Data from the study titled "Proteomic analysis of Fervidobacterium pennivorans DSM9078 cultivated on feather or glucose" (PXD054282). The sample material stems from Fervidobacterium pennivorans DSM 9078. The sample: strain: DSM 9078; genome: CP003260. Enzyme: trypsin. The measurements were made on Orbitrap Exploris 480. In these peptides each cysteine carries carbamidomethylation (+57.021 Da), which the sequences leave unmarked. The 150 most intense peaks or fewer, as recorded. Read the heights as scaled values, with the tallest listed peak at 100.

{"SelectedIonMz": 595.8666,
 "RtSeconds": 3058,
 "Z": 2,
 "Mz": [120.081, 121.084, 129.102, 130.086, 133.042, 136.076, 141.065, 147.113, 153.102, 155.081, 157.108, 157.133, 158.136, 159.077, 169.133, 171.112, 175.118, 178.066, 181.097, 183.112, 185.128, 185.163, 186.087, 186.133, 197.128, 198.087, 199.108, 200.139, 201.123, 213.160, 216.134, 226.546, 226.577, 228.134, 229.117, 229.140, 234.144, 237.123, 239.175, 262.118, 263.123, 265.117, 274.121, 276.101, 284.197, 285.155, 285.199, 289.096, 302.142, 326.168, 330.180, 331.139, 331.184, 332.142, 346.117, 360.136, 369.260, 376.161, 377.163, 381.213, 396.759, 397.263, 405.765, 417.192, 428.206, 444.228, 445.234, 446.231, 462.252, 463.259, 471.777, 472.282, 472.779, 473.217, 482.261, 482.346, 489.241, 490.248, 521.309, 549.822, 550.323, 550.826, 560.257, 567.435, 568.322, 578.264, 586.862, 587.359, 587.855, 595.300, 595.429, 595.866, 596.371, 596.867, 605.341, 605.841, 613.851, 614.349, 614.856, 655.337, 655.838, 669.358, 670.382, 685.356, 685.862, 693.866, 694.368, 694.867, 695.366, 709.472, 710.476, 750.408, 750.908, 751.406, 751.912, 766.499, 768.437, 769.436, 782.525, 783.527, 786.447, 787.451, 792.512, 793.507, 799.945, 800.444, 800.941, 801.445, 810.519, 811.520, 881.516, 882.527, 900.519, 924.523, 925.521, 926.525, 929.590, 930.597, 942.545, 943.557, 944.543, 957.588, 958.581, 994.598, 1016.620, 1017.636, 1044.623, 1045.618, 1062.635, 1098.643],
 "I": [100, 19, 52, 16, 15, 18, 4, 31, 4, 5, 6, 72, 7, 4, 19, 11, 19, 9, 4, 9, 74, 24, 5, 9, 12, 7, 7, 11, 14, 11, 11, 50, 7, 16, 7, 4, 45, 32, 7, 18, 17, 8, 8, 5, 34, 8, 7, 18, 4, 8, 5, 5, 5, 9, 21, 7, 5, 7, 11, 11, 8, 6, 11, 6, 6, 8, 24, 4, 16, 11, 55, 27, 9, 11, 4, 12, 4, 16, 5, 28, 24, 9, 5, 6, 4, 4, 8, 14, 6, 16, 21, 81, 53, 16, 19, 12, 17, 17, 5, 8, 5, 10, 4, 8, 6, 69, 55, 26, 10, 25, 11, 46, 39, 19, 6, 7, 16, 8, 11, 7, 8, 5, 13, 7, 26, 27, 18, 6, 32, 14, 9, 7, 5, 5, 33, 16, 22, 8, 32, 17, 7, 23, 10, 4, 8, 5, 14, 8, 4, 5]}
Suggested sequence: RVILLNTFSK
Assignment confidence: 0.99
Modified residues: none
Formula: C55H95N15O14
Intensity explained: 28%
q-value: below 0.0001
Protein match: Transcriptional regulator with HTH domain and aminotransferase domain (Ferpe_0343, H9UAE1)
Position in protein: 237-246
Measured neutral mass: 1189.719 Da
Order not shown by the fragments: R1-I3, L5-N6
Fragment assignments: 120.081 = immonium F, 121.084 = immonium F isotope, 129.102 = y1-H2O, 130.086 = y1-NH3, 147.113 = y1, 216.134 = y2-H2O, 234.144 = y2, 369.260 = b3, 381.213 = y3, 396.759 = b7-H2O++, 397.263 = b7-H2O++ isotope, 405.765 = b7++, 482.261 = y4, 482.346 = b4, 586.862 = parent-H2O++, 587.359 = parent-NH3++, 595.866 = parent++, 596.371 = parent++ isotope, 709.472 = b6, 710.476 = b6 isotope, 782.525 = a7, 783.527 = a7 isotope, 792.512 = b7-H2O, 810.519 = b7, 811.520 = b7 isotope, 929.590 = a8, 930.597 = a8 isotope, 957.588 = b8, 1016.620 = y9-H2O, 1044.623 = b9, 1045.618 = b9 isotope